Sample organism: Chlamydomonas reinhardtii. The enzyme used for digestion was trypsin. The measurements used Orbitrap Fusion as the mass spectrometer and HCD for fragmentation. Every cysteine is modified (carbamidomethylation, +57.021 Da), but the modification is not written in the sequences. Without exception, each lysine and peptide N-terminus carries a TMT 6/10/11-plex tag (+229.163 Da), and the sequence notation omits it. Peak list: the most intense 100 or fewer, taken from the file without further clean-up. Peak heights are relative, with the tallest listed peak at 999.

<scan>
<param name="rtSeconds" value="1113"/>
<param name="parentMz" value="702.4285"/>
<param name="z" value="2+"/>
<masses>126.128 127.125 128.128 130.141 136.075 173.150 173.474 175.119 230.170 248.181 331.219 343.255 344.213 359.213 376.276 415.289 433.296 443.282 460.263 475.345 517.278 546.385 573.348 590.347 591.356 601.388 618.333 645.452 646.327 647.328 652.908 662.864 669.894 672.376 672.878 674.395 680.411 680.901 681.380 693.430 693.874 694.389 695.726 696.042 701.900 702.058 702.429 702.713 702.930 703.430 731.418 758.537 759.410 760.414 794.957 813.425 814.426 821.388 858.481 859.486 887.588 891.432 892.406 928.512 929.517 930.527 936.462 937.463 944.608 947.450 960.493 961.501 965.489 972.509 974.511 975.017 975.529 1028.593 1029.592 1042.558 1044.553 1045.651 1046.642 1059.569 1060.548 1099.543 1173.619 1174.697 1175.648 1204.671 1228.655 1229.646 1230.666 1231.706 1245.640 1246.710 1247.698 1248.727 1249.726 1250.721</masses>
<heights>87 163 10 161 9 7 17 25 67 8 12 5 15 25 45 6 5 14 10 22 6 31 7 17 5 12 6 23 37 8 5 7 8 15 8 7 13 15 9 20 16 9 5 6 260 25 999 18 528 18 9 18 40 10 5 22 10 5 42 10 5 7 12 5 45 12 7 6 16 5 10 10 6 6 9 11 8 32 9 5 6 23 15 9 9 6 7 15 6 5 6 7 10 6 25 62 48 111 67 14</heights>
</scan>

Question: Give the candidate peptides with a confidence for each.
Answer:
- ETGEIVAVK - 99%

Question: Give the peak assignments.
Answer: 126.128 reporter ion, 127.125 reporter ion, 128.128 reporter ion, 130.141 reporter ion, 230.170 tag ion, 331.219 a1, 359.213 b1, 376.276 y1, 460.263 b2, 475.345 y2, 517.278 b3, 546.385 y3, 618.333 a4, 645.452 y4, 646.327 b4, 647.328 b4 isotope, 693.430 prec-18^2+, 702.429 prec^2+, 702.930 prec^2+ isotope, 703.430 prec^2+ 2nd isotope, 731.418 a5, 758.537 y5, 759.410 b5, 760.414 b5 isotope, 858.481 b6, 859.486 b6 isotope, 887.588 y6, 929.517 b7, 930.527 b7 isotope, 944.608 y7, 1028.593 b8, 1029.592 b8 isotope, 1045.651 y8
Likely co-fragmented peptide: NVFPIQGNER [z=2] - 175.119 y1, 443.282 b2, 813.425 y7, 960.493 y8, 1059.569 y9, 1228.655 b9